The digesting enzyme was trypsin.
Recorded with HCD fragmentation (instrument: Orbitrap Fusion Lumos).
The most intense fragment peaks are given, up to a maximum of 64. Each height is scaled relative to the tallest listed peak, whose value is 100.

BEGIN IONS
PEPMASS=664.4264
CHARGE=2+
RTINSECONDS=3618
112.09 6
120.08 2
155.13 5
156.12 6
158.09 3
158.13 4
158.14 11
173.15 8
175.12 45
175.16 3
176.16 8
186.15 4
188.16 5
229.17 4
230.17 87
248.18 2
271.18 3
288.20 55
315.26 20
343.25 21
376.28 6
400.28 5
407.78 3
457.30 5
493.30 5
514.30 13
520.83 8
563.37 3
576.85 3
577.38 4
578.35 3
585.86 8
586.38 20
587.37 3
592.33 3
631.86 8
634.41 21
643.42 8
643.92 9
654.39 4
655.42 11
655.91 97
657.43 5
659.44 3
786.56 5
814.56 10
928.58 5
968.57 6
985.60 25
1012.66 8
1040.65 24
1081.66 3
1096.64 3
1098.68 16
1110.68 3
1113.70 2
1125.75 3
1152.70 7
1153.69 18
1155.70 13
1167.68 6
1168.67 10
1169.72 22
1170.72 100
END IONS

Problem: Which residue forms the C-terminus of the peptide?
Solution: R, that is, arginine.

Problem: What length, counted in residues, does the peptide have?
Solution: Residue count: 8.

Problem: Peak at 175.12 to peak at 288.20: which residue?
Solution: The gap amounts to 113.08; the matching residue is leucine or isoleucine (L/I) at residue mass 113.08.

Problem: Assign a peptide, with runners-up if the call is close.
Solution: (+229.16)-LGGK(+229.16)PELR, firm, 99%

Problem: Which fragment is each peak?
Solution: [(655.91, "precursor-NH3(2+)"), (230.17, "tag ion"), (288.20, "y2"), (175.12, "y1"), (985.60, "y7"), (1040.65, "b6"), (343.25, "b1"), (315.26, "a1"), (514.30, "y4"), (655.42, "precursor-H2O(2+)"), (814.56, "b4"), (1012.66, "a6"), (520.83, "b6(2+)"), (112.09, "Imm-R-NH3"), (968.57, "y7-NH3"), (493.30, "y7(2+)"), (786.56, "a4"), (928.58, "y6"), (400.28, "b2"), (457.30, "b3"), (407.78, "b4(2+)"), (271.18, "y2-NH3"), (158.09, "y1-NH3")]

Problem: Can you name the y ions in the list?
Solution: y1, y2, y4, y6 and y7.

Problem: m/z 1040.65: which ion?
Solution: Identity of m/z 1040.65: b6 - the first 6 residues (LGGKPE), charge 1+.

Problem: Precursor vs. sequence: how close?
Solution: The calculated m/z is 664.4267, so the error is -0.5 ppm.

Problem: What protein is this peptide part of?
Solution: Ribose-5-phosphate isomerase A (rpiA, Q5N3J1, Synechococcus sp.), residues 156 to 163 (not unique: other genes encoding it, 1).